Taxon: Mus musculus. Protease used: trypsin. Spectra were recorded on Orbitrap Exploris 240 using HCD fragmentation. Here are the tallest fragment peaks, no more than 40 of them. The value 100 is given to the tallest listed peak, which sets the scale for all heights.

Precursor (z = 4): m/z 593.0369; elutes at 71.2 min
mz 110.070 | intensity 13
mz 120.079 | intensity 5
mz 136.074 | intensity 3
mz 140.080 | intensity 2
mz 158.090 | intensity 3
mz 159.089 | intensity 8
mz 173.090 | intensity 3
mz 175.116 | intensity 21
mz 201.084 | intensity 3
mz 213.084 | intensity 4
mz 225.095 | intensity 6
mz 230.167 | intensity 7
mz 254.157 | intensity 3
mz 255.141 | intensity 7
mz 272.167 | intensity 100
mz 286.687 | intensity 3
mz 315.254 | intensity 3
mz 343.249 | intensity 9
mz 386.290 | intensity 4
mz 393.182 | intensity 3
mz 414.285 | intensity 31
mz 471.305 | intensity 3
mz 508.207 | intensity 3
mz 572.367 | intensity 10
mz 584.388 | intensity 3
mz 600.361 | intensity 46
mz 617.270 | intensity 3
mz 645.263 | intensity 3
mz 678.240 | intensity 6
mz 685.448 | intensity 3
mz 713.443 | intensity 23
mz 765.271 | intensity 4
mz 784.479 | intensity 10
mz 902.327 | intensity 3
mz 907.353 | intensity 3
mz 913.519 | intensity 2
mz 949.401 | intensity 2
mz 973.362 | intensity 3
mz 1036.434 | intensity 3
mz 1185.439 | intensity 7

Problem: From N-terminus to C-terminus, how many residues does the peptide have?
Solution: 18 residues in total.

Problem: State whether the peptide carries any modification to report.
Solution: Yes, it carries a TMT 6/10/11-plex tag on the N-terminus.

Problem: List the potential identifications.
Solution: [TMT6plex]-LAWLAEPDAHSHFDYDPR [99%]

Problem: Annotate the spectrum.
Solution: imm. H 110.070; imm. F 120.079; imm. Y 136.074; y1-17 158.090; imm. W 159.089; int. AE-28 173.090; y1 175.116; int. AE 201.084; int. PD 213.084; int. HS 225.095; intact tag 230.167; y2-18 254.157; y2-17 255.141; y2 272.167; a1 315.254; b1 343.249; a2 386.290; b2 414.285; int. PDAHS 508.207; a3 572.367; b3 600.361; int. PDAHSH 645.263; a4 685.448; b4 713.443; b5 784.479; b6 913.519; y7 949.401; y8 1036.434

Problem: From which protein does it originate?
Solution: Voltage-gated potassium channel KCNC1 (Kcnc1, P15388), residues 34 to 51.

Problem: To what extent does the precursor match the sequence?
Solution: By calculation the m/z is 593.0433, which means an error of -10.7 ppm.

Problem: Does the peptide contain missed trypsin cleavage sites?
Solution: None present.

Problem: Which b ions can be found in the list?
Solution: b1, b2, b3, b4, b5 and b6.